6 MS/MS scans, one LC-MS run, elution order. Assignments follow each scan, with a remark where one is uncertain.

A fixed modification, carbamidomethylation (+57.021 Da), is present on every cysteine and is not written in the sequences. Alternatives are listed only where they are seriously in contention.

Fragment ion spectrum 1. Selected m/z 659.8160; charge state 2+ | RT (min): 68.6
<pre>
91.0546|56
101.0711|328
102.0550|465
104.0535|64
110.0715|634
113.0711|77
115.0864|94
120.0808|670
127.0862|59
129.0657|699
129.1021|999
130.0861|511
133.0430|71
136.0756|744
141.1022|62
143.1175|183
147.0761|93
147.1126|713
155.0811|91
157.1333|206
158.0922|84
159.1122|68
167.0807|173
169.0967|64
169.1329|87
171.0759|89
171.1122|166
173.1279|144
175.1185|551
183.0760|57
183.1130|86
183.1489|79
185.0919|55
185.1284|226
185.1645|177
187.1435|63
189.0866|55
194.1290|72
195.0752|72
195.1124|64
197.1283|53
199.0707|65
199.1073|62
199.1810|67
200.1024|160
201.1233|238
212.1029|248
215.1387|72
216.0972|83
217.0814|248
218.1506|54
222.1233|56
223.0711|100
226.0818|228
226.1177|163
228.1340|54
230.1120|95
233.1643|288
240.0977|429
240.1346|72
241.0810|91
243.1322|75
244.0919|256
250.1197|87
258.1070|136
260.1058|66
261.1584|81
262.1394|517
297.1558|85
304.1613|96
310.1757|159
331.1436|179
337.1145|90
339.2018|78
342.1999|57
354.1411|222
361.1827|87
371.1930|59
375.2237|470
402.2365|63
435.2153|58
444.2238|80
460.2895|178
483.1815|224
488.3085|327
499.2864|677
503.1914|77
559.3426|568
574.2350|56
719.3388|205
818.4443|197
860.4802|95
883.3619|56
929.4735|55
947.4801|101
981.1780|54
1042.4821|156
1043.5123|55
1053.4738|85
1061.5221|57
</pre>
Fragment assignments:
immonium Q 101.07
a1 102.06
y1-H2O 129.10
y1-NH3 130.09
immonium C(cam) 133.04
y1 147.11
a2 230.11
b2-H2O 240.10
b2-NH3 241.08
b2 258.11
y2 262.14
int. CVA 331.14
int. LLD 342.20
b3-H2O 354.14
y3 375.22
int. CVAL 444.22
b4-H2O 483.18
y4 488.31
int. NECV 503.19
y5 559.34
y7 818.44
y8-H2O 929.47
y8 947.48
y9-H2O 1043.51
y9 1061.52
ID: EQNECVALLDK (confident)
Calculated mass: 1317.6235 Da

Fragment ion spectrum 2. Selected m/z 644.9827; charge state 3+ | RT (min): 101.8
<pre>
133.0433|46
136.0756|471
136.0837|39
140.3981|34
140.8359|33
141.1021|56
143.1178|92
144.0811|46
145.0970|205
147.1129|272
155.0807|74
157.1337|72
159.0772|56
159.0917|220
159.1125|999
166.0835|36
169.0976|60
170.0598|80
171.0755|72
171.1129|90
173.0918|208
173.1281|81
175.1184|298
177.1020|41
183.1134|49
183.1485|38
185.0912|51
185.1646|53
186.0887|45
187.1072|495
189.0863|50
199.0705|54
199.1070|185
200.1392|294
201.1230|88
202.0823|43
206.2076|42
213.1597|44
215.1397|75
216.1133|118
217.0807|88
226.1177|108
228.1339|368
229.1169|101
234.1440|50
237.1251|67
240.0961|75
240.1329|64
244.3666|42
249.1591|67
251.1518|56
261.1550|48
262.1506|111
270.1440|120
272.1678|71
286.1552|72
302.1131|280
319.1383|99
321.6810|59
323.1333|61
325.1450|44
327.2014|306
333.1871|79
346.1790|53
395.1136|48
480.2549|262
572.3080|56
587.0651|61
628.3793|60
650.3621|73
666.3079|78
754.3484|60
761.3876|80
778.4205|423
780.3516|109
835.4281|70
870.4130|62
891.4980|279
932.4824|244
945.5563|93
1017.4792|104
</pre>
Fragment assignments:
immonium C(cam) 133.04
a2 159.11
b2-H2O 169.10
y1 175.12
b2 187.11
y2 262.15
y3 333.19
y4 480.25
y6 650.36
y7-NH3 761.39
y7 778.42
b16-H2O 2+ 870.41
y8 891.50
ID: SVVSEQCNHLQAVFASR as its M+1 isotope (likely); alternatively SVVSEQCN[+0.9840]HLQAVFASR (unlikely); alternatively SVVSEQ[+0.9840]CNHLQAVFASR (unlikely)

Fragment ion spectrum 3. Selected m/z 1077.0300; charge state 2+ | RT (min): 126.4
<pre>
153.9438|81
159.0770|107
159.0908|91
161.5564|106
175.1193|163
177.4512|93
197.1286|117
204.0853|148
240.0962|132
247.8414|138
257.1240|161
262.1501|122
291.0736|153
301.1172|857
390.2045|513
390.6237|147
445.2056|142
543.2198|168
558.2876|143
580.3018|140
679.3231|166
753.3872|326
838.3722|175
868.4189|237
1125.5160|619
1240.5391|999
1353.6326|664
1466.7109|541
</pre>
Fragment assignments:
y1 175.12
int. QQ 257.12
y2 262.15
y3 390.20
b4 445.21
b5 558.29
y6 753.39
y7 868.42
y9 1125.52
y10 1240.54
y11 1353.63
y12 1466.71
ID: TSQQLQLIDEQDSYIQSR as its M+1 isotope (probable)
Calculated mass: 2151.0444 Da

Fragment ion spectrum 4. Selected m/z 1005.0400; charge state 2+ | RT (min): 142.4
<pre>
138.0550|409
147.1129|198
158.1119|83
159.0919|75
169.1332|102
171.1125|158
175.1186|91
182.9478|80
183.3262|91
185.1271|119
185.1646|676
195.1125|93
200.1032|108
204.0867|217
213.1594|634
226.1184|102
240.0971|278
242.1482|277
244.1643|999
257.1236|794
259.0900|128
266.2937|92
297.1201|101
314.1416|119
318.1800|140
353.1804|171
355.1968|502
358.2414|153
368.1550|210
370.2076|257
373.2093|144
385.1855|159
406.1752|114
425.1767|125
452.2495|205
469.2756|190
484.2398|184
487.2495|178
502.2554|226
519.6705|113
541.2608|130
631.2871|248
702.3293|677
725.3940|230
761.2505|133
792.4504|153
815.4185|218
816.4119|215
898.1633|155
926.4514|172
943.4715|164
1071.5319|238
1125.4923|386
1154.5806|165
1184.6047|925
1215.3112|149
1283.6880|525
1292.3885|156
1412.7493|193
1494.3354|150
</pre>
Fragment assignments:
y1 147.11
int. VA 171.11
int. LA 185.13
a2 185.16
b2 213.16
int. LQ 242.15
y2 244.16
int. QQ 257.12
int. EE 259.09
y3-H2O 355.20
int. LQQ 370.21
y3 373.21
int. QQQ 385.19
b5-NH3 452.25
b5 469.28
y4-H2O 484.24
y4 502.26
y5 631.29
y6 702.33
b7 725.39
y7 815.42
y8-NH3 926.45
y8 943.47
y9 1071.53
y10 1184.60
y11 1283.69
ID: LVAGQQQVLQQLAEEEPK as its M+1 isotope (probable)
Calculated mass: 2007.0637 Da

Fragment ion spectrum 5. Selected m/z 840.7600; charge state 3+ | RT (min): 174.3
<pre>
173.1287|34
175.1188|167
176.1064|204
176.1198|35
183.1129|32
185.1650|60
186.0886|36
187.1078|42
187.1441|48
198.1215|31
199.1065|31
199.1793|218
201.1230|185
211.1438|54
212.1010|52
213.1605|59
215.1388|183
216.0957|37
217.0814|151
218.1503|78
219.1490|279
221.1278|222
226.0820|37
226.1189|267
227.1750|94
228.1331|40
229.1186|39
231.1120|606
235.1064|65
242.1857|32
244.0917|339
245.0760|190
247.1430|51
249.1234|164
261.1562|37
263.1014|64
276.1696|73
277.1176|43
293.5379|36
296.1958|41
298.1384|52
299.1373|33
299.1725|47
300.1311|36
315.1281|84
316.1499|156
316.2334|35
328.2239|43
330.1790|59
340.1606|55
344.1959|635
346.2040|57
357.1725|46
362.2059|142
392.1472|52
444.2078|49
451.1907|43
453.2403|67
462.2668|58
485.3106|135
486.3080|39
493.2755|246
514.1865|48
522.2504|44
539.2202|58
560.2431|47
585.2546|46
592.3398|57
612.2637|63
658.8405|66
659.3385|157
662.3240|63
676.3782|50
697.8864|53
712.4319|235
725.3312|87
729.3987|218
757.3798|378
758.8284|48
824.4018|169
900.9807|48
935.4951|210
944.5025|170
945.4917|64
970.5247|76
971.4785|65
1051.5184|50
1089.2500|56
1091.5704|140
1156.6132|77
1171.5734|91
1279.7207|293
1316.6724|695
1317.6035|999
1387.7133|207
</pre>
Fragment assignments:
y2-NH3 201.12
y2 218.15
a2 221.13
b2-H2O 231.11
y4 2+ 247.14
b2 249.12
int. EAP 298.14
int. VTD 316.15
int. TLI 328.22
b3-H2O 344.20
y3 346.20
b3 362.21
y4 493.28
y5 592.34
y11 2+ 658.84
int. PQFSQH 725.33
y6 729.40
y8 944.50
y9 1091.57
y11 1316.67
y12 1387.71
ID: FTLIVTDVN[+0.9840]EAPQFSQHVFQAK (likely); alternatively FTLIVTDVNEAPQFSQHVFQAK as its M+1 isotope (unlikely)

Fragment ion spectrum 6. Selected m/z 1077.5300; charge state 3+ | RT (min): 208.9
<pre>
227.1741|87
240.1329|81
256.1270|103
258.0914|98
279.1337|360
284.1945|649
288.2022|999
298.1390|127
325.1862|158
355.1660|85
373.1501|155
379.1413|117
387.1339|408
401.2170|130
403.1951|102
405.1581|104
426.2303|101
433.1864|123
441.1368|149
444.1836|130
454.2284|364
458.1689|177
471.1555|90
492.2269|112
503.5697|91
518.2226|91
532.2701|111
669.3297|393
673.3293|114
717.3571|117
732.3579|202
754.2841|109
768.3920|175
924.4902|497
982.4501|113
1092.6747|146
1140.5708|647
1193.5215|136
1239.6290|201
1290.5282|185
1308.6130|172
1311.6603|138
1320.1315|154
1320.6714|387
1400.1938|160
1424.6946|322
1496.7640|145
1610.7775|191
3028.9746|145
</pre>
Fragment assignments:
int. CP 258.09
b3 284.19
y2 288.20
int. AFC 379.14
int. PFAS 403.20
int. FCP 405.16
y8-NH3 2+ 454.23
y4 532.27
y5 669.33
y6 768.39
y8 924.49
y10 1140.57
y11 1239.63
y25-H2O 2+ 1311.66
y25 2+ 1320.67
y13 1424.69
y15 1610.78
ID: LVAFCPFASSQVALEN[+0.9840]ANAVSEGVVHEDLR (likely); alternatively LVAFCPFASSQ[+0.9840]VALENANAVSEGVVHEDLR (unlikely); alternatively LVAFCPFASSQVALENAN[+0.9840]AVSEGVVHEDLR (unlikely)

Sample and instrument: The sample analysed here came from Homo sapiens. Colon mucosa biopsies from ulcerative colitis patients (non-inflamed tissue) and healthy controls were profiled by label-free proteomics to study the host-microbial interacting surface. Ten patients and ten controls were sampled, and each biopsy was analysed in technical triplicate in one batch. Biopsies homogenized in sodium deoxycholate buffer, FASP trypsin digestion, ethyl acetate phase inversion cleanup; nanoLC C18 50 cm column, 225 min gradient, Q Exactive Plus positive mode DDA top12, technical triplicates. Sample details: material: colon mucosa biopsy (sigmoid); clinical group: healthy control; method: nanoLC C18, Q Exactive Plus, positive DDA, label-free. Digest: trypsin. These are HCD spectra.